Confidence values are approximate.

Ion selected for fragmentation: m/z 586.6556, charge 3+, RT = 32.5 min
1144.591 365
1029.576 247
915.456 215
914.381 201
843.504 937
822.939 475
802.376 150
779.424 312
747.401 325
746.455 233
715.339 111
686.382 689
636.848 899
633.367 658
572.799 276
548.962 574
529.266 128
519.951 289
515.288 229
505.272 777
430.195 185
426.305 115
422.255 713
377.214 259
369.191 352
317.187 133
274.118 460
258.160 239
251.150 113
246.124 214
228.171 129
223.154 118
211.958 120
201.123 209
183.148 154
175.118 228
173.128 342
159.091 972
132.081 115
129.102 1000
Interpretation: ISWVKDGEPLKQTTR (confident, 99%)
Chemical formula: C78H128N22O24
Calculated monoisotopic mass: 1756.9472 Da
Precursor mass error: -1.3 ppm
Share of listed intensity explained: 80%
Backbone bonds with an ion: 12 of 14
Protein match: Titin (Ttn, A2ASS6)
Protein's organism: Mus musculus
Measured neutral mass: 1756.945 Da
Order taken from the database: G7-E8
Explained peaks: 159.091 = Imm-W, 173.128 = a2, 175.118 = y1, 201.123 = b2, 228.171 = int(VK), 246.124 = int(SW-CO), 274.118 = int(SW), 317.187 = y5++, 369.191 = b3-H2O, 377.214 = y3, 422.255 = y7++, 430.195 = int(KDGE), 505.272 = y4, 515.288 = y9++, 519.951 = y13+++, 548.962 = y14+++, 572.799 = y10++, 633.367 = y5, 636.848 = y11++, 686.382 = y12++, 746.455 = y6, 779.424 = y13++, 822.939 = y14++, 843.504 = y7, 915.456 = b8, 1029.576 = y9, 1144.591 = y10

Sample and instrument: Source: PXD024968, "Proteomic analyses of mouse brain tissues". Species sampled: Mus musculus. For digestion, trypsin was used. The peptide ions were fragmented by HCD; the mass spectrometer was Q Exactive HF.